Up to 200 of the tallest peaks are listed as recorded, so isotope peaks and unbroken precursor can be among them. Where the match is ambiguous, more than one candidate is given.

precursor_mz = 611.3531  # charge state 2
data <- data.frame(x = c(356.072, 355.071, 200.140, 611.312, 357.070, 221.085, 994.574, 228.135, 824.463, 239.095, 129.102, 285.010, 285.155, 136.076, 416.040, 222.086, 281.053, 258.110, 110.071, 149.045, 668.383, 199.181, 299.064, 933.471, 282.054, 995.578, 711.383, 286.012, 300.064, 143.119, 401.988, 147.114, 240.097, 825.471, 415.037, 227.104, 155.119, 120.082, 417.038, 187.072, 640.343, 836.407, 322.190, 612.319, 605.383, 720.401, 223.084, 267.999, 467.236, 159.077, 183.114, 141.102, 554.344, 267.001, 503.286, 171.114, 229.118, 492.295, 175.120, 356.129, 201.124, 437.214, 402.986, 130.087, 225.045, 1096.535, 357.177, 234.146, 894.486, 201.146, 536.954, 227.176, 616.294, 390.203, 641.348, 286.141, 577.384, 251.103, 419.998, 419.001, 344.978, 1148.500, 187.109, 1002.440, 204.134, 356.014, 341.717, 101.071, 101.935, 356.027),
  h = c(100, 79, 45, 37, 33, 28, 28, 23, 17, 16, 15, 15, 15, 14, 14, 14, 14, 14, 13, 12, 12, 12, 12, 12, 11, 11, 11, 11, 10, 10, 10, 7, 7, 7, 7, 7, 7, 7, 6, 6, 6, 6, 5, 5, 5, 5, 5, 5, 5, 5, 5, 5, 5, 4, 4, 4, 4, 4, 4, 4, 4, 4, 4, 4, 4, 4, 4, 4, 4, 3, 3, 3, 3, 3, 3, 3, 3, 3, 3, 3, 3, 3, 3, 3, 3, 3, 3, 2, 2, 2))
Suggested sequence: NIGIIAHIDAGK - very strong
Modified residues: none | Molecular formula: C54H92N16O16 | Monoisotopic mass: 1220.6877 Da | Precursor mass error: +3.2 ppm | Bond coverage: 9 of 11 | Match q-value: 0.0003 | Protein match: Ribosome-releasing factor 2, mitochondrial (MEF2, P39677) | Taxon: Saccharomyces cerevisiae | Order taken from the database: N1-I2, D9-A10
Labelled peaks: 147.114: y_1 +K | 204.134: y_2 +G | 390.203: y_4 +DA | 503.286: y_5 +I | 640.343: y_6 +H | 711.383: y_7 +A | 824.463: y_8 +I | 994.574: y_10 +GI | 228.135: b_2 +NI | 285.155: b_3 +G | 129.102: y_1-H2O | 130.087: y_1-NH3 | 187.109: y_2-NH3 | 200.140: a_2 | 322.190: IAH internal | 357.177: IDAG internal | 437.214: AHID internal | 110.071: immonium H | 201.146: a_2+i | 641.348: y_6+i | 825.471: y_8+i | 995.578: y_10+i

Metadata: Sample species: Saccharomyces cerevisiae. The sample: material: mitochondria; genotype: wild type; method: Orbitrap Exploris 480, DDA positive mode. Digestion enzyme: trypsin. The spectra were recorded with HCD fragmentation.